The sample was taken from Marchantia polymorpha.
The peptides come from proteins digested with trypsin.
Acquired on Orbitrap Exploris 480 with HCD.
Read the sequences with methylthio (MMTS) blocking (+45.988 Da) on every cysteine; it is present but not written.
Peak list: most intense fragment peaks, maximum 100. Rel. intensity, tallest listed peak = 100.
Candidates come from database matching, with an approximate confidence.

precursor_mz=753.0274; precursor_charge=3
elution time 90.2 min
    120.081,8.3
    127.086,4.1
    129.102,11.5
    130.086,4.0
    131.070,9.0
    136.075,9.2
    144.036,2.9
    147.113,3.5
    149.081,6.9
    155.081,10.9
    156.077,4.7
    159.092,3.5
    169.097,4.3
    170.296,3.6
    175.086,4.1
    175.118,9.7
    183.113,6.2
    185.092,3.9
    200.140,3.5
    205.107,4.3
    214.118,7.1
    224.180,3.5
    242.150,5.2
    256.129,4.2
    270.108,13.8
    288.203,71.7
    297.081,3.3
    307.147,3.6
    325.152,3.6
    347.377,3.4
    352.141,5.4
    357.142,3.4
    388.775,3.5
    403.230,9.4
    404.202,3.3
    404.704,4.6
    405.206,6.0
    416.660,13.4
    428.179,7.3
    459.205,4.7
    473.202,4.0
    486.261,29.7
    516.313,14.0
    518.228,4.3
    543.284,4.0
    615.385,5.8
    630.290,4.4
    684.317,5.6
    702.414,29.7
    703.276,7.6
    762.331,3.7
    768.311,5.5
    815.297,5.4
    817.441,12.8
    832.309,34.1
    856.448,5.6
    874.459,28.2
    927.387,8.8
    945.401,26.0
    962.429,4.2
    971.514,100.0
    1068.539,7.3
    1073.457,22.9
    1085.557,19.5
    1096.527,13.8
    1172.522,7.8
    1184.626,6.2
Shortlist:
  GPSGEQM(+15.99)ELQVNPGDSVLDLR - confident
Chemical formula: C93H153N27O36S
Monoisotopic mass: 2256.0692 Da
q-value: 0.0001
Source protein: Clu domain-containing protein (Mp_6g08800, A0AAF6BQ08)
Position in protein: 104-124
Species: Marchantia polymorpha
Observed mass: 2256.060 Da
Residues the ladder does not order: G1-P2, S3-E5, Q6-M7
Explained peaks: 175.118 [y1], 288.203 [y2], 403.230 [y3], 516.313 [y4], 615.385 [y5], 702.414 [y6], 817.441 [y7], 874.459 [y8], 971.514 [y9], 486.261 [y9++], 1085.557 [y10], 543.284 [y10++], 1184.626 [y11], 155.081 [b2], 428.179 [b5], 703.276 [b7], 832.309 [b8], 945.401 [b9], 1073.457 [b10], 1172.522 [b11], 856.448 [y8-H2O], 1068.539 [y10-NH3], 768.311 [b8-CH4SO], 927.387 [b9-H2O], 127.086 [a2], 214.118 [a3], 185.092 [int(PS)], 242.150 [int(LQ)], 270.108 [int(PGD)], 357.142 [int(PGDS)], 518.228 [int(QM(+15.99)EL)]